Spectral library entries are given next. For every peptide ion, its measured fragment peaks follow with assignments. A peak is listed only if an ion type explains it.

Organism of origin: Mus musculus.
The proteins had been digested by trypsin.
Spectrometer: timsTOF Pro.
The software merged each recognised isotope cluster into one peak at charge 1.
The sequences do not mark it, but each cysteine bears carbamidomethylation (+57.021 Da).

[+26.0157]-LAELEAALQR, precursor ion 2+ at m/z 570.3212
929.499 : 999 = y8
800.463 : 760 = y7
687.378 : 659 = y6
558.329 : 496 = y5
487.295 : 133 = y4
340.182 : 98 = b3
385.208 : 61 = internal LEAA
443.212 : 58 = internal AELE
669.373 : 54 = y6-H2O
1000.556 : 50 = y9
211.143 : 45 = b2
313.182 : 44 = internal ALQ
416.257 : 38 = y3
541.304 : 34 = y5-NH3
653.358 : 27 = b6
912.473 : 25 = y8-NH3
670.362 : 25 = y6-NH3
399.234 : 24 = y3-NH3
Confidence: 85%